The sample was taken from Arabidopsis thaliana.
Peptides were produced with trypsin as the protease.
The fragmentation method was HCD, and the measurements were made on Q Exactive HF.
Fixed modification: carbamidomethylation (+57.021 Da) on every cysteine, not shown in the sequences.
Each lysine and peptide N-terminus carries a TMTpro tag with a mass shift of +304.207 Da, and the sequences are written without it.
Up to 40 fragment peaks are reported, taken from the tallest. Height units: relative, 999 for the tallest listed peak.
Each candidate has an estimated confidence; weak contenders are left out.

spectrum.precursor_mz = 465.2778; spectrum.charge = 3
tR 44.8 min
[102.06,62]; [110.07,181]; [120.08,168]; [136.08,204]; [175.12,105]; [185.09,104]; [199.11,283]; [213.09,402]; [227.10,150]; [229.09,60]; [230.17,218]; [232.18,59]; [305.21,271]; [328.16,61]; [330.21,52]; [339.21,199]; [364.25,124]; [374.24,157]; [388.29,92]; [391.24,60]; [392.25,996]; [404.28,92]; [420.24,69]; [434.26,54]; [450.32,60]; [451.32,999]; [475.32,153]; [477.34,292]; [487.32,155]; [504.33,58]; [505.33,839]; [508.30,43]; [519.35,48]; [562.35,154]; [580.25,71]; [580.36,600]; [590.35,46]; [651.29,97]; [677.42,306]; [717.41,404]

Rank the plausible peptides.
#1 SLPDPEK	high, 95%

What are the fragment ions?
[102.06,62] E immonium; [110.07,181] ?; [120.08,168] ?; [136.08,204] ?; [175.12,105] ?; [185.09,104] internal-PD-CO; [199.11,283] internal-PE-CO; [213.09,402] internal-PD; [227.10,150] internal-PE; [229.09,60] ?; [230.17,218] ?; [232.18,59] ?; [305.21,271] tag ion; [328.16,61] ?; [330.21,52] y3-H2O++; [339.21,199] y3++; [364.25,124] a1; [374.24,157] ?; [388.29,92] ?; [391.24,60] ?; [392.25,996] b1; [404.28,92] ?; [420.24,69] ?; [434.26,54] ?; [450.32,60] ?; [451.32,999] y1; [475.32,153] ?; [477.34,292] a2; [487.32,155] b2-H2O; [504.33,58] ?; [505.33,839] b2; [508.30,43] ?; [519.35,48] ?; [562.35,154] y2-H2O; [580.25,71] ?; [580.36,600] y2; [590.35,46] ?; [651.29,97] ?; [677.42,306] y3; [717.41,404] b4

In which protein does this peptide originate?
Glutathione S-transferase U19 (GSTU19, Q9ZRW8), residues 198 to 204; the same sequence is also encoded elsewhere (other genes: 1).

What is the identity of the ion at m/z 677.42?
The peak at m/z 677.42 comes from y3, that is, the last 3 residues (PEK), charge 1+.

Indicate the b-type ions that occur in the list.
b1, b2 and b4.